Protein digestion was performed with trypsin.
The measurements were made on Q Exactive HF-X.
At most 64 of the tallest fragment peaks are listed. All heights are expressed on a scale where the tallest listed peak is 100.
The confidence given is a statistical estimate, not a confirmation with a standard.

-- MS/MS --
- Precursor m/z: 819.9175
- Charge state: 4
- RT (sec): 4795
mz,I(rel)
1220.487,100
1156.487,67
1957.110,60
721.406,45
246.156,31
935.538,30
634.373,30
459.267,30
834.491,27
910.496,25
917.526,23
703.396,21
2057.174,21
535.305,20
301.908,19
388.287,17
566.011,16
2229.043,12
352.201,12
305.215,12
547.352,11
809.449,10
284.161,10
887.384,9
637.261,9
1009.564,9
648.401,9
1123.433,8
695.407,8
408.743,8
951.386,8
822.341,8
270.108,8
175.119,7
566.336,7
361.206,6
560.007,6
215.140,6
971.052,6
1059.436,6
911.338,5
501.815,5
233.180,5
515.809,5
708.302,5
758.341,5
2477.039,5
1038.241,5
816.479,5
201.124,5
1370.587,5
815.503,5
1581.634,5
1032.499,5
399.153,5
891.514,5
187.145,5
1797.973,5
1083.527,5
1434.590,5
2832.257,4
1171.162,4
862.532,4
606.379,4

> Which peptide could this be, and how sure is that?
[TMTpro]-TEVSLTLTNK[TMTpro]FDVPGDENAEM[Oxidation]DAR
Probability correct: 0.99

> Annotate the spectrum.
| m/z | ion |
|---|---|
| 175.119 | y1 |
| 246.156 | y2 |
| 637.261 | y5 |
| 708.302 | y6 |
| 822.341 | y7 |
| 951.386 | y8 |
| 1123.433 | y10 |
| 1220.487 | y11 |
| 1434.590 | y13 |
| 2229.043 | y17 |
| 535.305 | b2 |
| 634.373 | b3 |
| 721.406 | b4 |
| 834.491 | b5 |
| 935.538 | b6 |
| 2057.174 | b13 |
| 758.341 | y7-CH4SO |
| 887.384 | y8-CH4SO |
| 1059.436 | y10-CH4SO |
| 1156.487 | y11-CH4SO |
| 1370.587 | y13-CH4SO |
| 703.396 | b4-H2O |
| 816.479 | b5-H2O |
| 917.526 | b6-H2O |
| 971.052 | b12-NH3²⁺ |
| 606.379 | a3 |
| 187.145 | internal-LT-CO |
| 201.124 | internal-SL |
| 215.140 | internal-LT |
| 270.108 | internal-PGD |
| 399.153 | internal-PGDE |
| 547.352 | internal-NK[TMTpro] |
| 648.401 | internal-TNK[TMTpro] |
| 695.407 | internal-K[TMTpro]FD |
| 809.449 | internal-NK[TMTpro]FD |
| 305.215 | whole tag |

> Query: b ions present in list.
b2, b3, b4, b5, b6 and b13.